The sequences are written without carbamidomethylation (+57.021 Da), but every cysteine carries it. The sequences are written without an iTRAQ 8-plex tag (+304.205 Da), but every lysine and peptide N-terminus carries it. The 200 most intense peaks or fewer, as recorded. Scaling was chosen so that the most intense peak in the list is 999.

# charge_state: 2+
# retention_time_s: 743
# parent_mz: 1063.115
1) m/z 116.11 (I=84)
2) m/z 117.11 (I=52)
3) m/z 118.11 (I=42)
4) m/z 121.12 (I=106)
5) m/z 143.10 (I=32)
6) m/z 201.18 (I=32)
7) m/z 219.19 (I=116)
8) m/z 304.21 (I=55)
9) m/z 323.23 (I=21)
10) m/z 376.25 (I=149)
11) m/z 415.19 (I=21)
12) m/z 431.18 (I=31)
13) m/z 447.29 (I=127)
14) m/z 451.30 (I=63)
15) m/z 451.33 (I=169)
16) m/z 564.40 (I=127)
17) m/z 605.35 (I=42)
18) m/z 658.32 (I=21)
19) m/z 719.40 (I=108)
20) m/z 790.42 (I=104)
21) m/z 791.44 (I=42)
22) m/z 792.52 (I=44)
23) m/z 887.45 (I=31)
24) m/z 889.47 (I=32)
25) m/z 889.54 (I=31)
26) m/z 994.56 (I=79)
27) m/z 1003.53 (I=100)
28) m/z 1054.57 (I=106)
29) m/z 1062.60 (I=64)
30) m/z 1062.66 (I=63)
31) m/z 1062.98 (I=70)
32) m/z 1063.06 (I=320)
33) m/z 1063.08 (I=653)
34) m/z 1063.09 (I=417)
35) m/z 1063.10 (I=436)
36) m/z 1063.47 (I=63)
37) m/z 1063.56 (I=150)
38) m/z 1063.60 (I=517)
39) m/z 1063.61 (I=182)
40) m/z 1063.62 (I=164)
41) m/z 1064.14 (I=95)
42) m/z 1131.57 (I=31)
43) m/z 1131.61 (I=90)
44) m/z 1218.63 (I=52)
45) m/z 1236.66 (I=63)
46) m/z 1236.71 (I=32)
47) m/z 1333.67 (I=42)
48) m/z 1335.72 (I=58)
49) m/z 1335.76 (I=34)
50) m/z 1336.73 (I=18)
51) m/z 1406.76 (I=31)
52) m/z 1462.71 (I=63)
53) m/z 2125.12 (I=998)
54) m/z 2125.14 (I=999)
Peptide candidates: {"AASANAVNQSDEVLK": "99%"}
Modifications: only the fixed ones; Chemical formula: C76[13C]14H153N25[15N]2O31; Matched intensity: 31%; Backbone bonds with an ion: 12 of 14; Measured neutral mass: 2124.215 Da; Residues the ladder does not order: S3-A4, L14-K15
Peaks accounted for: 116.11 is reporter, 117.11 is reporter, 118.11 is reporter, 121.12 is reporter, 376.25 is b1+, 431.18 is int(SDEV), 447.29 is b2+, 564.40 is y2+, 605.35 is b4+, 719.40 is b5+, 790.42 is b6+, 792.52 is y4+, 889.54 is y5-H2O+, 994.56 is y6+, 1003.53 is b8+, 1054.57 is precursor-NH3++, 1063.08 is precursor++, 1131.61 is b9+, 1218.63 is b10+, 1236.66 is y8+, 1333.67 is b11+, 1335.76 is y9+, 1406.76 is y10+, 1462.71 is b12+

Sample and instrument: Sample from Arachis hypogaea. Conditions of this sample: run type: fraction series; material: shell; extract: high-pH reversed-phase peptide fraction; itraq channels: mixed treatment conditions. Protease for the digest: trypsin. Analysis was carried out on TripleTOF 5600.